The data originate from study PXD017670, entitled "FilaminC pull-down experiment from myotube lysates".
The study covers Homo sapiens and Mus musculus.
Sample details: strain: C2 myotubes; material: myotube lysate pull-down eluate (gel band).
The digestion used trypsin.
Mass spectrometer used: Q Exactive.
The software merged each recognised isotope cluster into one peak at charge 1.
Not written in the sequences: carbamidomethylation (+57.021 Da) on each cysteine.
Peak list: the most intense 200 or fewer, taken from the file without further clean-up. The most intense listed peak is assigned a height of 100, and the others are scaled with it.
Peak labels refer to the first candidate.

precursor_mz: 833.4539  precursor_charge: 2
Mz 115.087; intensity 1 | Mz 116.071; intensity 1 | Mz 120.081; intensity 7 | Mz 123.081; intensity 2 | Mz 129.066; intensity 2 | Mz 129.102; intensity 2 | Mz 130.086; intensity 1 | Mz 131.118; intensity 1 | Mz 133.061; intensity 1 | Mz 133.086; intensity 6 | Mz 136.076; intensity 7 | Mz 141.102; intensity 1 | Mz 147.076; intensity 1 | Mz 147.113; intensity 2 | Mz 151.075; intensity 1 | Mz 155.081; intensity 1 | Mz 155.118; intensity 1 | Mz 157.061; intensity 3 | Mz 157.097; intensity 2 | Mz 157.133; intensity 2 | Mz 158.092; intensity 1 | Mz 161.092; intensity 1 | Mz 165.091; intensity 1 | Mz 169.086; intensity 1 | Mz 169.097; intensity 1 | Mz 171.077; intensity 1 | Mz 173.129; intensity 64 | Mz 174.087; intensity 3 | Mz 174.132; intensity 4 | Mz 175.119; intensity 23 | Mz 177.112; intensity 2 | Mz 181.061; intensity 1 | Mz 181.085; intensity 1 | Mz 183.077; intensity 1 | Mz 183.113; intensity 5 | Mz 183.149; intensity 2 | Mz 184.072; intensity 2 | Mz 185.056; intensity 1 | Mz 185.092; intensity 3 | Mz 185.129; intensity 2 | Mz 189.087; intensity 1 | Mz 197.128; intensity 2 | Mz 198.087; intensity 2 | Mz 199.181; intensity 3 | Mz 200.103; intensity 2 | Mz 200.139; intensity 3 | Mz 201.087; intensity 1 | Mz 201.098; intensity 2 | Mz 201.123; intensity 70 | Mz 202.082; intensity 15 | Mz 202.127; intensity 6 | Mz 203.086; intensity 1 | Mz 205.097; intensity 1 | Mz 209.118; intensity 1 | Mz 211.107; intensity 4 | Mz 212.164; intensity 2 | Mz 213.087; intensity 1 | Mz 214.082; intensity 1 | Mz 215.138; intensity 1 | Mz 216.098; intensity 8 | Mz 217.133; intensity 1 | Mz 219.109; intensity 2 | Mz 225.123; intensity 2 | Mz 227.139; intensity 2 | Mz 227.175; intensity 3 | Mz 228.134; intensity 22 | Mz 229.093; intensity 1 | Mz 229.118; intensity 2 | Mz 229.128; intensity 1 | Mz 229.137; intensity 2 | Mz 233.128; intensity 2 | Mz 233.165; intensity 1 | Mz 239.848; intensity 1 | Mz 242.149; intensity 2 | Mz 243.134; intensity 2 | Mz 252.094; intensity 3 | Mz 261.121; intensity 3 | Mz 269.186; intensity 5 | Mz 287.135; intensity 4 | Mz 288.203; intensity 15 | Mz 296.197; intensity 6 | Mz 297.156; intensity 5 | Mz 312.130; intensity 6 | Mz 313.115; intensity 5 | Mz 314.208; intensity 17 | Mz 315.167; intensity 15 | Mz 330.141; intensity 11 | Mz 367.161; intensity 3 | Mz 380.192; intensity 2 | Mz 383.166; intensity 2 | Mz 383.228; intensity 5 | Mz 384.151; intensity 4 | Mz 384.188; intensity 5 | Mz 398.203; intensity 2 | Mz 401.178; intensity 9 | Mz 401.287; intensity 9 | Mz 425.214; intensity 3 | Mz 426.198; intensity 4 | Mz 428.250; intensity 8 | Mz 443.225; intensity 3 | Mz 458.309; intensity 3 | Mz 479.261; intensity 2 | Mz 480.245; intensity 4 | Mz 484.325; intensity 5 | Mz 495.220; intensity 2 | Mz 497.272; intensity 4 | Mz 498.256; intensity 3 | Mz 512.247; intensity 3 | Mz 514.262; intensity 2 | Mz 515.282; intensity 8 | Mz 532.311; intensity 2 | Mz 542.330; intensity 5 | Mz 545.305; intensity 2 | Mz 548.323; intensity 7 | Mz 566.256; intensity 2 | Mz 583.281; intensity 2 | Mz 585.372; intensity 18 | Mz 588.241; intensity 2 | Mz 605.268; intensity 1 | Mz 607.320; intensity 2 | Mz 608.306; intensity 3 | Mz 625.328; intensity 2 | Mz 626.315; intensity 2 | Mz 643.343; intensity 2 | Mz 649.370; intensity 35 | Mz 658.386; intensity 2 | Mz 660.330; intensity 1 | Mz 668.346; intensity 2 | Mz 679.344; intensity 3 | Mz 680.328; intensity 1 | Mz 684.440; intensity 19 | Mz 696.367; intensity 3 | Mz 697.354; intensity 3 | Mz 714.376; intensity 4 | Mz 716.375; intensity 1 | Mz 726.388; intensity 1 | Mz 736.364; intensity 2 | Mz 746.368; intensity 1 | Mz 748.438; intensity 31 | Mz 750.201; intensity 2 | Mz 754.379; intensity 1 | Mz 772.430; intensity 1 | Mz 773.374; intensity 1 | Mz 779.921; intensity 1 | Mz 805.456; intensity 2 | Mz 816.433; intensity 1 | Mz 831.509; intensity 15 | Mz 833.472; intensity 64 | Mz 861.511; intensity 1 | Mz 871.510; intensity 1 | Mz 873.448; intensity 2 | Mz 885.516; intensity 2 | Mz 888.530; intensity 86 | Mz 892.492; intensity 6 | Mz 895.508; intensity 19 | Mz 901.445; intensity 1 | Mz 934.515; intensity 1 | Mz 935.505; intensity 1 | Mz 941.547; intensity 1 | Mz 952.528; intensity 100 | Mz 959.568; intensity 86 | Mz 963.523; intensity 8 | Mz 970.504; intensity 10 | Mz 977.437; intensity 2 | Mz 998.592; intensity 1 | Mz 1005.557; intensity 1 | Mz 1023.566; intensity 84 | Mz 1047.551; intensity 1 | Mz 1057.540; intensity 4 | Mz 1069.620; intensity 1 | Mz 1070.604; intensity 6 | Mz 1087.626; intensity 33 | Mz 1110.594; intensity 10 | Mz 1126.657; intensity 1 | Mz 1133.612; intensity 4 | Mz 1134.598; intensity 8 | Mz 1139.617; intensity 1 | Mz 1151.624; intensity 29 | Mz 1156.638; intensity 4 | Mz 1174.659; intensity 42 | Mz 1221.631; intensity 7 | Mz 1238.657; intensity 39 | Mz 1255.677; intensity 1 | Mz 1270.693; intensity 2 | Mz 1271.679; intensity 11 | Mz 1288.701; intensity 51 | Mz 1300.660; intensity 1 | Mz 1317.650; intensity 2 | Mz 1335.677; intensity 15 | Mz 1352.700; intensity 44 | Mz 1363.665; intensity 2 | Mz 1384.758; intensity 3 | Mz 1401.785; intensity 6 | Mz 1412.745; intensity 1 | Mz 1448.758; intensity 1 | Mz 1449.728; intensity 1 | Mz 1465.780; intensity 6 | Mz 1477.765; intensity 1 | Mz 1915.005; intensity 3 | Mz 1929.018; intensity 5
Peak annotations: 175.119 -> y1 +R; 288.203 -> y2 +L; 401.287 -> y3 +I; 548.323 -> y4 +M[Oxidation]; 649.370 -> y5 +T; 748.438 -> y6 +V; 895.508 -> y7 +F; 952.528 -> y8 +G; 1023.566 -> y9 +A; 1151.624 -> y10 +Q; 1238.657 -> y11 +S; 1352.700 -> y12 +N; 1465.780 -> y13 +I; 201.123 -> b2 +SL; 314.208 -> b3 +I; 428.250 -> b4 +N; 515.282 -> b5 +S; 643.343 -> b6 +Q; 714.376 -> b7 +A; 158.092 -> y1-NH3; 484.325 -> y4-CH4SO; 585.372 -> y5-CH4SO; 684.440 -> y6-CH4SO; 831.509 -> y7-CH4SO; 888.530 -> y8-CH4SO; 934.515 -> y8-H2O; 935.505 -> y8-NH3; 959.568 -> y9-CH4SO; 1005.557 -> y9-H2O; 1087.626 -> y10-CH4SO; 1133.612 -> y10-H2O; 1134.598 -> y10-NH3; 1174.659 -> y11-CH4SO; 1221.631 -> y11-NH3; 1288.701 -> y12-CH4SO; 1335.677 -> y12-NH3; 668.346 -> y12-NH3^2; 1401.785 -> y13-CH4SO; 1448.758 -> y13-NH3; 183.113 -> b2-H2O; 296.197 -> b3-H2O; 497.272 -> b5-H2O; 498.256 -> b5-NH3; 625.328 -> b6-H2O; 626.315 -> b6-NH3; 696.367 -> b7-H2O; 697.354 -> b7-NH3; 754.379 -> b8-NH3; 901.445 -> b9-NH3; 173.129 -> a2; 129.066 -> int(AG); 174.087 -> int(NS-CO); 184.072 -> int(NS-H2O); 198.087 -> int(SQ-H2O); 199.181 -> int(LI-CO); 200.103 -> int(QA); 200.139 -> int(IN-CO); 202.082 -> int(NS); 205.097 -> int(GF); 216.098 -> int(SQ); 227.175 -> int(LI); 228.134 -> int(IN); 287.135 -> int(SQA); 297.156 -> int(INS-H2O); 312.130 -> int(NSQ-H2O); 315.167 -> int(INS); 330.141 -> int(NSQ); 401.178 -> int(NSQA); 443.225 -> int(INSQ); 120.081 -> immonium F; 174.132 -> a2 isotope; 202.127 -> b2 isotope; 203.086 -> int(NS) isotope
Leading candidate: SLINSQAGFVTM[Oxidation]ILR - 99%
Mods: oxidation on M12; Formula: C73H124N20O22S; Calculated monoisotopic mass: 1664.8920 Da; Mass error: +0.8 ppm; Matched intensity: 77%; Residues whose order the peaks leave open: S1-L2